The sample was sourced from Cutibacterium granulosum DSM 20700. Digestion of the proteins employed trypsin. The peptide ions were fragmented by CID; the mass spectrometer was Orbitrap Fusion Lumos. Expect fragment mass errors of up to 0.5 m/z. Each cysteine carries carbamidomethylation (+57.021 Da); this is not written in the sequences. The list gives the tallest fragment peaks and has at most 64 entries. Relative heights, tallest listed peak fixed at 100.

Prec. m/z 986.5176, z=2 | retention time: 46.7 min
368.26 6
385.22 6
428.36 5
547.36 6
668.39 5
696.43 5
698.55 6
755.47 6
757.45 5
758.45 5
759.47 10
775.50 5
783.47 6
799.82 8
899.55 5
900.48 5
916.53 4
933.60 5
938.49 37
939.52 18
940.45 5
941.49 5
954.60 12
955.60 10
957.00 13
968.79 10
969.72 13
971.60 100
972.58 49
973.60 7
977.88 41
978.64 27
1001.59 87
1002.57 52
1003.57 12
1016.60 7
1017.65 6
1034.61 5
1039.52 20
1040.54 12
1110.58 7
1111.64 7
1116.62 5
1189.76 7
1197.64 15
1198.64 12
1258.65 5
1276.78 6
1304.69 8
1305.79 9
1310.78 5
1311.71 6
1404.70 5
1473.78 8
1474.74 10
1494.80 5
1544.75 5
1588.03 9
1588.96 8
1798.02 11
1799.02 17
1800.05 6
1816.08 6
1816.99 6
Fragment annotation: y6 at 696.43; y7 +S at 783.47; y9 +AF at 1001.59; y10 +D at 1116.62; y12 +ST at 1304.69; y15 +ALV at 1588.03; y17 +VE at 1816.08; b3 +RVE at 385.22; b6 +ALV at 668.39; b7 +S at 755.47; b9 +TD at 971.60; b11 +AF at 1189.76; b12 +S at 1276.78; b17 at 1798.02; y17-NH3 at 1799.02; b3-NH3 at 368.26; b9-NH3 at 954.60; b12-H2O at 1258.65; precursor-H2O^2 at 977.88; b9+i at 972.58; y9+i at 1002.57; y15+i at 1588.96; y17-NH3+i at 1800.05; y17+i at 1816.99
Assignment: RVEALVSTDAFSHLAAER [firm]
Bond coverage: 9 of 17
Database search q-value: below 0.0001
Observed mass: 1971.021 Da